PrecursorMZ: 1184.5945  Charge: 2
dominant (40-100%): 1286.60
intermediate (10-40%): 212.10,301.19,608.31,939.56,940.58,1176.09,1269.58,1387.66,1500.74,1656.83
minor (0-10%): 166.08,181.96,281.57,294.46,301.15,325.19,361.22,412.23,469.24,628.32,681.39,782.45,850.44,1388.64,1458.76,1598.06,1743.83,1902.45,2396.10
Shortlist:
- QATPNLSGVITPPTNETGNDSVR (probable)
Mods: none
Molecular formula: C98H162N30O38
Backbone bonds with an ion: 7 of 22
Protein: Mitochondrial chaperone BCS1 (BCS1, P32839)
Protein positions: 13-35
Residues whose order the peaks leave open: Q1-T3, P4-L6, G8-V9, P12-D20, S21-R23
Annotation: 212.10 [int. PN]; 301.15 [b3]; 325.19 [int. PNL]; 361.22 [y3]; 469.24 [int. PNLSG]; 608.31 [b6-NH3]; 850.44 [b9-H2O]; 1176.09 [prec-NH3(2+)]; 1269.58 [y12-NH3]; 1286.60 [y12]; 1387.66 [y13]; 1500.74 [y14]; 1656.83 [y16]; 1743.83 [y17]

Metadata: Species of origin: Saccharomyces cerevisiae. Conditions of this sample: material: mitochondria; genotype: fmp40 deletion; method: Orbitrap Exploris 480, DDA positive mode. The protease used was trypsin. Fragmentation mode: HCD.